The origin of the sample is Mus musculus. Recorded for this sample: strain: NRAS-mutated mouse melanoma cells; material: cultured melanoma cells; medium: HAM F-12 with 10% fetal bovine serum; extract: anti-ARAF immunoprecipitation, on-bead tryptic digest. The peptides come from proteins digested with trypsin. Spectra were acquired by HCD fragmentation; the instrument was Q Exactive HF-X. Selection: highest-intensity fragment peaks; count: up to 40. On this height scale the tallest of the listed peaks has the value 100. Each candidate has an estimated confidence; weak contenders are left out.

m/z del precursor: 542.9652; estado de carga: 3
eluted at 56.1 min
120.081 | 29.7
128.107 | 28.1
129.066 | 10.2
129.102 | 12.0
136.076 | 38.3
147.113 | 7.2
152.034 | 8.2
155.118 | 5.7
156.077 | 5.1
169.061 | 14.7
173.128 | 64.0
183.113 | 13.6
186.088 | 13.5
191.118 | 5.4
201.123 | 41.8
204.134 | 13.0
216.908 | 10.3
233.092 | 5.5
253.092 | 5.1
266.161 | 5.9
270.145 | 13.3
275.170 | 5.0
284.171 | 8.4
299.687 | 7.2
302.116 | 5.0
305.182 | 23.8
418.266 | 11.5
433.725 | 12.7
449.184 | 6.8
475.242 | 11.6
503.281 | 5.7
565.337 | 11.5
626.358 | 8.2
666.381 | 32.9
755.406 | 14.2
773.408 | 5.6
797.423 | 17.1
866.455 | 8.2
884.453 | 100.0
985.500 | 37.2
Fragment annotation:
- 147.113: y1 +K
- 204.134: y2 +G
- 275.170: y3 +A
- 503.281: y5 +DL
- 773.408: y8 +NGV
- 129.066: b2 +AG
- 626.358: b6
- 755.406: b7 +E
- 129.102: y1-H2O
Peptide call: AGDRLIEVNGVDLAGK
Match probability: 0.90
Close rivals: none
Modified residues: none
Elemental formula: C69H119N21O24
Calculated monoisotopic mass: 1625.8737 Da
Precursor mass error: +0.1 ppm
Intensity explained: 12%
Bonds covered: 8 of 15
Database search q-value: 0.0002
Order taken from the database: A1-G2, D3-I6, N9-V11, D12-L13
Apparently also in the isolation window: VTSMTFLTGK [z=2] - b2 201.123, y3 305.182, y4 418.266, y5 565.337, y6 666.381, y7 797.423, y8 884.453, y9 985.500